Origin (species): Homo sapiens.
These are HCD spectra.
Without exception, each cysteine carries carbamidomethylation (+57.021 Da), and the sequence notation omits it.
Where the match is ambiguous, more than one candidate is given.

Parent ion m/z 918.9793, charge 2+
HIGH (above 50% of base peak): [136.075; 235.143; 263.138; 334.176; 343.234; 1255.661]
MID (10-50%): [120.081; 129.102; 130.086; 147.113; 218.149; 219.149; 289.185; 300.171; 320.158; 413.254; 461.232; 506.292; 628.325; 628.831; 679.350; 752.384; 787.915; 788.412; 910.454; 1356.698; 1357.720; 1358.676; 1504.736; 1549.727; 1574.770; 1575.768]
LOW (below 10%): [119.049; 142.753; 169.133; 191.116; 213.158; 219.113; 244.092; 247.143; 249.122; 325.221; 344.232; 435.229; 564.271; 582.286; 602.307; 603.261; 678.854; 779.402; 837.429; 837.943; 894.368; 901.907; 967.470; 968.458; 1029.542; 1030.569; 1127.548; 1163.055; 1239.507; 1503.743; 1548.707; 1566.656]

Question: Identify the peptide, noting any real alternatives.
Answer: YVAFTPEGERLIGDAAK
ID confidence: 0.99
Lower-ranked matches: nothing close

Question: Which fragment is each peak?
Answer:
imm. F 120.081
y(1)-H2O 129.102
y(1)-NH3 130.086
imm. Y 136.075
y(1) 147.113
internal AF-CO 191.116
y(2) 218.149
internal AF 219.113
a(2) 235.143
internal GDA 244.092
internal FT 249.122
b(2) 263.138
y(3) 289.185
internal AFT 320.158
b(3) 334.176
y(8)-H2O^2 413.254
y(5) 461.232
y(10)-H2O^2 506.292
b(5)-H2O 564.271
b(5) 582.286
y(12)^2 628.325
y(12)^2 M+1 628.831
y(13)^2 678.854
b(6) 679.350
y(14)^2 752.384
y(15)-NH3^2 779.402
y(15)^2 787.915
y(15)^2 M+1 788.412
precursor-NH3^2 910.454
y(12) 1255.661
y(13) 1356.698

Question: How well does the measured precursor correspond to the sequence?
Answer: The theoretical value, m/z 918.9782, yields a relative error of +1.2 ppm.